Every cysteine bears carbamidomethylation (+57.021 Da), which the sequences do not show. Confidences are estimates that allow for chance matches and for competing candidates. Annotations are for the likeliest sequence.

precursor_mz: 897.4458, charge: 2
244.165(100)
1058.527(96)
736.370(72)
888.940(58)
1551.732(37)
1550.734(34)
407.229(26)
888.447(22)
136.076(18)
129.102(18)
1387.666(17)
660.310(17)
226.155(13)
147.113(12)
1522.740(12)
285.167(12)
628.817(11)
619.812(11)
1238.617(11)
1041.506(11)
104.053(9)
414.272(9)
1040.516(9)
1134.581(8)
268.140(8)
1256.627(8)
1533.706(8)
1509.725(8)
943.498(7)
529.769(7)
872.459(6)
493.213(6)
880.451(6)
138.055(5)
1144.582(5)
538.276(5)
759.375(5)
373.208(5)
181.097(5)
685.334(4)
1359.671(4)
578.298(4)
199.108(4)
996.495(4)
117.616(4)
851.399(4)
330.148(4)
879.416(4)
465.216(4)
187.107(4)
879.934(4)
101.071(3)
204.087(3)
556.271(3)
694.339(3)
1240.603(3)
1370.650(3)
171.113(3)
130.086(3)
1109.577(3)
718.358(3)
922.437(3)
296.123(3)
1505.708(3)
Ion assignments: 147.113 y1, 244.165 y2, 407.229 y3, 736.370 y6, 851.399 y7, 922.437 y8, 1134.581 y10, 1509.725 y13, 285.167 b2, 660.310 b5, 759.375 b6, 872.459 b7, 943.498 b8, 1058.527 b9, 529.769 b9(2+), 578.298 b10(2+), 1256.627 b11, 628.817 b11(2+), 1387.666 b12, 694.339 b12(2+), 1550.734 b13, 129.102 y1-18, 130.086 y1-17, 226.155 y2-18, 718.358 y6-18, 268.140 b2-17, 1040.516 b9-18, 1041.506 b9-17, 1238.617 b11-18, 619.812 b11-18(2+), 1370.650 b12-17, 685.334 b12-18(2+), 1533.706 b13-17, 101.071 a1, 1359.671 a12, 1522.740 a13, 888.447 precursor-18(2+), 888.940 precursor-17(2+), 171.113 int. PT-28, 181.097 int. PT-18, 199.108 int. PT, 330.148 int. PTM, 493.213 int. PTMY, 104.053 M immonium, 136.076 Y immonium, 1551.732 b13 13C
Proposed peptide: QRPYDVIADPTMYPK
Chance of being right: 99%
Monoisotopic mass: 1792.8818 Da
Error: -2.7 ppm
Share of listed intensity explained: 91%
Backbone bonds with an ion: 11 of 14
Protein: Na(+)-translocating NADH-quinone reductase subunit A (nqrA, A0A139L7E0)
Organism: Bacteroides intestinalis
Precursor neutral mass: 1792.877 Da

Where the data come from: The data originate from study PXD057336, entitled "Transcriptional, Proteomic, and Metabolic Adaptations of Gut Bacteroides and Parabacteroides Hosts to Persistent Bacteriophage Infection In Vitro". Cleaved with trypsin. Instrument used: Orbitrap Exploris 480. Fragmentation used: HCD.